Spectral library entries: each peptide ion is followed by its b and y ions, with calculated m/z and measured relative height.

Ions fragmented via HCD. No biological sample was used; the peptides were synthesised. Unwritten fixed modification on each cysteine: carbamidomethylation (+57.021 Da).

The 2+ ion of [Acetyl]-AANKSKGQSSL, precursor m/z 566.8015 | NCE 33
132.1019	32	y1
185.0921	60	b2
219.1339	55	y2
299.1350	14	b3
306.1660	22	y3
414.2221	9	b8++
417.7376	17	y8++
427.2299	15	b4
457.7382	13	b9++
474.7591	28	y9++
491.2460	7	y5
501.2542	17	b10++
510.2776	83	y10++
514.2620	19	b5
619.3409	22	y6
642.3569	14	b6
699.3784	7	b7
706.3730	100	y7
827.4370	22	b8
834.4680	49	y8
914.4690	15	b9
948.5109	26	y9
1019.5480	14	y10

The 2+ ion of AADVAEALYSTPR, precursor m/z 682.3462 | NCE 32
143.0815	17	b2
175.1190	3	y1
258.1085	78	b3
272.1717	15	y2
357.1768	20	b4
373.2194	14	y3
428.2140	8	b5
460.2514	23	y4
557.2566	8	b6
623.3148	53	y5
628.2937	7	b7
736.3988	42	y6
741.3777	3	b8
807.4359	57	y7
936.4785	69	y8
1007.5156	100	y9
1106.5841	11	y10
1221.6110	10	y11

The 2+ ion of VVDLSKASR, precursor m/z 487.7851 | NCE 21
199.1441	50	b2
314.1711	33	b3
388.7167	100	y7++
438.2509	50	y8++
548.3151	50	y5
661.3992	17	y6
776.4261	100	y7

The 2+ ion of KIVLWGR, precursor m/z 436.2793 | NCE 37
175.1190	20	y1
232.1404	8	y2
242.1863	4	b2
341.2547	2	b3
418.2197	21	y3
531.3038	36	y4
630.3722	100	y5
743.4563	41	y6

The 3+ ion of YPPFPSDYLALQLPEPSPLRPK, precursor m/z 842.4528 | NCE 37
244.1656	4	y2
261.1234	12	b2
305.7054	6	y5++
358.1761	2	b3
397.7478	8	y7++
400.2667	2	y3
505.2445	6	b4
510.7955	3	y9++
513.3508	1	y4
610.4035	18	y5
697.4355	7	y6
794.4883	75	y7
804.3563	10	b7
923.5309	6	y8
967.4196	14	b8
1011.0569	2	y18++
1020.5837	100	y9
1080.5037	8	b9
1133.6677	16	y10
1151.5408	16	b10
1261.7263	10	y11
1264.6249	3	b11
1374.8103	6	y12
1392.6835	2	b12
1445.8475	6	y13
1558.9315	2	y14

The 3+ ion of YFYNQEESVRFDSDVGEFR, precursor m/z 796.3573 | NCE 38
175.1190	51	y1
226.1186	23	y3++
311.1390	44	b2
322.1874	72	y2
508.2514	15	y4
607.3198	100	y5
614.2913	10	y10++
707.3415	31	y12++
771.8628	28	y13++
809.3788	38	y7
836.3841	21	y14++
900.4134	23	y15++
924.4058	13	y8
940.4103	5	b15++
957.4348	41	y16++
1038.9666	49	y17++
1071.4741	18	y9
1112.5007	10	y18++

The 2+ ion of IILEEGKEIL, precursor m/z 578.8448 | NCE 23
132.1019	17	y1
227.1754	51	b2
245.1860	5	y2
340.2595	10	b3
456.7555	10	b8++
465.7608	13	y8++
469.3021	4	b4
513.2975	5	b9++
559.3450	10	y5
598.3447	2	b5
688.3876	16	y6
783.4611	3	b7
817.4302	26	y7
912.5037	47	b8
930.5142	100	y8
1025.5878	34	b9
1043.5983	7	y9

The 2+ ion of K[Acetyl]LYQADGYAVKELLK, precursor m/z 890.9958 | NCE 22
147.1128	16	y1
260.1969	17	y2
284.1969	52	b2
373.2809	7	y3
447.2602	36	b3
502.3235	16	y4
575.3188	24	b4
630.4185	19	y5
646.3559	23	b5
704.8590	8	b12++
749.4010	100	y13++
761.3828	64	b6
800.5240	19	y7
805.9431	6	y14++
817.9431	18	b14++
981.4677	7	b8
1020.6088	73	y9
1135.6357	47	y10
1151.5731	16	b10
1206.6729	45	y11
1334.7314	37	y12
1497.7948	41	y13
1521.7948	16	b13
1634.8788	15	b14

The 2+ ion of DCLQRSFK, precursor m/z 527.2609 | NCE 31
147.1128	38	y1
276.0649	70	b2
294.1812	13	y2
337.1580	5	b5++
380.6740	4	b6++
381.2133	10	y3
389.1489	7	b3
389.7321	13	y6++
469.7475	100	y7++
537.3143	25	y4
665.3729	66	y5
673.3086	13	b5
760.3406	22	b6
778.4570	89	y6
907.4091	44	b7
938.4877	1	y7

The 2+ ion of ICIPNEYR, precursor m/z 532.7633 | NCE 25
274.1220	60	b2
338.1823	3	y2
339.6639	2	y5++
387.2061	15	b3
396.2060	4	y6++
476.2213	4	y7++
581.2678	2	y4
678.3206	100	y5
791.4046	39	y6
951.4353	9	y7

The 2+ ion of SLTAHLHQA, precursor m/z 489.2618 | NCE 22
201.1234	40	b2
218.1135	31	y2
302.1711	16	b3
303.1613	7	y5++
338.6799	5	y6++
355.1725	12	y3
373.2082	2	b4
389.2037	83	y7++
444.7379	100	b8++
445.7458	8	y8++
468.2565	23	y4
510.2671	17	b5
605.3154	29	y5
623.3511	15	b6
676.3525	28	y6
760.4100	50	b7
777.4002	82	y7